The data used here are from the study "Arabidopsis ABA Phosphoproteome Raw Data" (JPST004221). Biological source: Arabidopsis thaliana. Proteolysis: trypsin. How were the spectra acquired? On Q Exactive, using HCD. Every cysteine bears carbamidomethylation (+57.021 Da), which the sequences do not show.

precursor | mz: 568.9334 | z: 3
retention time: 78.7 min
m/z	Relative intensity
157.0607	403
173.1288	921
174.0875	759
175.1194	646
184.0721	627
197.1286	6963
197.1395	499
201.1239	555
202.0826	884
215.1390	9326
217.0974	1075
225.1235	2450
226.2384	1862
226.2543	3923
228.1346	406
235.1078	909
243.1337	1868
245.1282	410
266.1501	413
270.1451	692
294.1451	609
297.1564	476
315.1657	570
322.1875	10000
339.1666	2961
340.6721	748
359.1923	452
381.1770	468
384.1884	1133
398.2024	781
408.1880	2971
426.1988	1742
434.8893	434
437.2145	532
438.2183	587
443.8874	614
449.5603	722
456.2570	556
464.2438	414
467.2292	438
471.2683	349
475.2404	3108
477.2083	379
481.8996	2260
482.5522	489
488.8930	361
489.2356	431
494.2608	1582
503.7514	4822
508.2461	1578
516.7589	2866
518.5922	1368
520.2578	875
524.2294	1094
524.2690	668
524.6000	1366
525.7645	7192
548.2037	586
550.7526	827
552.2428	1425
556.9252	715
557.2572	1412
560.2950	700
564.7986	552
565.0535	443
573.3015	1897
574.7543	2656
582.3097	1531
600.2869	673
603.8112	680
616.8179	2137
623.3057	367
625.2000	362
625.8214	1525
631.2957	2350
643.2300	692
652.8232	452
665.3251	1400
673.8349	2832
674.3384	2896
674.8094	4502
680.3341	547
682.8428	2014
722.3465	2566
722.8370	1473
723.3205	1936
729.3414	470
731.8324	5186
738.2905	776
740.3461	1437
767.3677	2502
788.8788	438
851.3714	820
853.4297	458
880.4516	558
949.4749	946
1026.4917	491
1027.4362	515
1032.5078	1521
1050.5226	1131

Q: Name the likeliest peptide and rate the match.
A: {"ELNSLTS(+79.97)ISKDDFR": "99%"}

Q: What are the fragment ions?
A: 173.1288 (int. SL-CO), 174.0875 (int. NS-CO), 175.1194 (y1), 184.0721 (int. NS-H2O), 201.1239 (int. SL), 202.0826 (int. NS), 215.1390 (a2), 225.1235 (b2-H2O), 228.1346 (int. LN), 243.1337 (b2), 297.1564 (int. LNS-H2O), 315.1657 (int. LNS), 322.1875 (y2), 339.1666 (b3-H2O), 340.6721 (y5++), 384.1884 (y6++), 426.1988 (b4-H2O), 437.2145 (y3), 475.2404 (y8-H3PO4++), 524.2294 (y8++), 525.7645 (y9-H3PO4++), 552.2428 (y4), 574.7543 (y9++), 582.3097 (y10-H3PO4++), 625.8214 (y11-H3PO4++), 631.2957 (y10++), 674.8094 (y11++), 680.3341 (y5), 682.8428 (y12-H3PO4++), 723.3205 (y12-NH3++), 731.8324 (y12++), 767.3677 (y6), 880.4516 (y7), 949.4749 (y8-H3PO4), 1050.5226 (y9-H3PO4)

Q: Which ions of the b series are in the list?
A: b2.

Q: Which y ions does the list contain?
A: y1, y2, y3, y4, y5, y6, y7, y8, y9, y10, y11 and y12.

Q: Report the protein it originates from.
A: Protein kinase superfamily protein (At5g56890, F4K946), residues 1009 to 1022; number of other genes with the same peptide: 4.

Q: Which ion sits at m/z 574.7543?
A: The peak at m/z 574.7543 is assigned to y9++, which represents the last 9 residues (TSISKDDFR), charge 2+.